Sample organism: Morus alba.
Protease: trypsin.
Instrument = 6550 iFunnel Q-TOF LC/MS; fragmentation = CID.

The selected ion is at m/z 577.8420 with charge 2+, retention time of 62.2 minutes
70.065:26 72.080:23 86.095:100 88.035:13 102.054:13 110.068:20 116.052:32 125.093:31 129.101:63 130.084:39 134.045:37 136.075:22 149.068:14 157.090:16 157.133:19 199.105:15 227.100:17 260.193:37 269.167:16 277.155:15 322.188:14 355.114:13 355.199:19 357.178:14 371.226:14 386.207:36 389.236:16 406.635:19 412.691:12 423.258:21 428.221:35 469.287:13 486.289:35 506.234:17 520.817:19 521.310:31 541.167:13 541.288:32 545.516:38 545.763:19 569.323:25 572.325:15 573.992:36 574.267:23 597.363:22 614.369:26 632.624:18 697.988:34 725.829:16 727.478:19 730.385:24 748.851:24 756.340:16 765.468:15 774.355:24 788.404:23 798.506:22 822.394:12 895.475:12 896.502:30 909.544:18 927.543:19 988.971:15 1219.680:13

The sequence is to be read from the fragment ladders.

The precursor ion (m/z 577.8420, charge 2+) has a neutral mass of 1153.669 Da.

Reading from the C-terminal end, the y series starts at water plus a proton (19.018):
y2 260.193: +241.175 = a gap that may be K + L/I (this step gives no order)
y3 389.236: +129.043 = E
y4 486.289: +97.053 = P
y6 727.478: +241.189 = a gap that may be K + L/I (this step gives no order)
y7 798.506: +71.028 = A
y8 927.543: +129.037 = E
Step from the final y ion to the whole peptide (MH+): 227.13 = a gap that may be A + R, or L/I + N, or Q + V (this step gives no order)

Stepping through the b ions from the N-terminus, beginning from a proton (1.007):
b ion 357.178: +356.171 = residues not identified by this step
b ion 428.221: +71.043 = A
b ion 541.288: +113.067 = L/I
b ion 895.475: +354.187 = residues not identified by this step
Subtract the last b ion from the whole peptide (MH+, less water): 241.19 = a gap that may be K + L/I (this step gives no order)

The complement of y 486.289 lies 128.11 from b 541.288: K

These singly charged ions give only part of the sequence: {227.13}EALKPE{241.175}. Leu and Ile weigh the same, so both are written L.

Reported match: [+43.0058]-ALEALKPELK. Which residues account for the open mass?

The gap of 227.13 is [+43.0058]-AL, calculated 227.127.
The gap of 241.175 is LK, calculated 241.179.
The peptide's calculated mass is 1153.671 Da.

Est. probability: 0.90
Interpreted peaks:
* 70.065 = Imm-P
* 86.095 = Imm-L/I
* 102.054 = Imm-E
* 129.101 = y1-H2O
* 130.084 = y1-NH3
* 260.193 = y2
* 357.178 = b3
* 371.226 = y3-H2O
* 389.236 = y3
* 428.221 = b4
* 486.289 = y4
* 520.817 = y9++
* 541.288 = b5
* 569.323 = parent-NH3++
* 597.363 = y5-NH3
* 727.478 = y6
* 798.506 = y7
* 895.475 = b8
* 909.544 = y8-H2O
* 927.543 = y8